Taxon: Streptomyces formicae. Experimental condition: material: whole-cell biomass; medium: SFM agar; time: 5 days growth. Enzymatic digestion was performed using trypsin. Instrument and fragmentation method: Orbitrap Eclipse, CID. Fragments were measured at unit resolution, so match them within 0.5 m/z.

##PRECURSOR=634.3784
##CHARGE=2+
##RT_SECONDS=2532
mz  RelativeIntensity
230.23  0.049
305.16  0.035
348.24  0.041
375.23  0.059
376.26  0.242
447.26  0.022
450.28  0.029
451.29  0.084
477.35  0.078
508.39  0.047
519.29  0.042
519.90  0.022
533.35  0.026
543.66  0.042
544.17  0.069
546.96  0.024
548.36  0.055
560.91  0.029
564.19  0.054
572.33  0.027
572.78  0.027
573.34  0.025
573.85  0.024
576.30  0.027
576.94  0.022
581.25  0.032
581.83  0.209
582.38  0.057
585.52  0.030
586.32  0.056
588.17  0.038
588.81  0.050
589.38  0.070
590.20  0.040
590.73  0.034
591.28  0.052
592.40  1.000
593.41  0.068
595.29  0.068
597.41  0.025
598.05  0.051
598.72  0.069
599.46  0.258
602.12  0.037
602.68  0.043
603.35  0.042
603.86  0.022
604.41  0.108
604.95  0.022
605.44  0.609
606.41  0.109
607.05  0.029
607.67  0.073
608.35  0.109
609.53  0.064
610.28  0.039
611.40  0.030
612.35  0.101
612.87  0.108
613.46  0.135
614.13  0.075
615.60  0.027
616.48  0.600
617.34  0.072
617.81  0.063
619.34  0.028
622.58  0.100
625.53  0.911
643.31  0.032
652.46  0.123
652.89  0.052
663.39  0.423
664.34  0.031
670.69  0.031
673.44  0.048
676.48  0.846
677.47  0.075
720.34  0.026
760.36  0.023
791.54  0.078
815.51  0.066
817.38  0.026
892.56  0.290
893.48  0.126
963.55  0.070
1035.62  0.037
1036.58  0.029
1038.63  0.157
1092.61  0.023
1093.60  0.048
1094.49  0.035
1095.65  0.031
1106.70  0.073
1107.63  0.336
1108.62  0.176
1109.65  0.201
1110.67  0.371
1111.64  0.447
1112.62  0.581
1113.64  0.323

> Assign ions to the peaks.
451.29 -> y1; 508.39 -> y2; 605.44 -> y3; 676.48 -> y4; 791.54 -> y5; 892.56 -> y6; 376.26 -> b1; 477.35 -> b2; 592.40 -> b3; 663.39 -> b4; 760.36 -> b5; 817.38 -> b6; 348.24 -> a1; 625.53 -> precursor-H2O^2; 593.41 -> b3+i; 606.41 -> y3+i; 664.34 -> b4+i; 677.47 -> y4+i; 893.48 -> y6+i

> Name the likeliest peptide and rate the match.
(tmtpro)-ATDAPGK(tmtpro) [almost certain, 99%]

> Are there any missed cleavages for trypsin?
The peptide contains none.

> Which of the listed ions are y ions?
y1, y2, y3, y4, y5 and y6.

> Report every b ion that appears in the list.
b1, b2, b3, b4, b5 and b6.

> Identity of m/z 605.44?
What appears at m/z 605.44 is y3, namely the last 3 residues (PGK), charge 1+.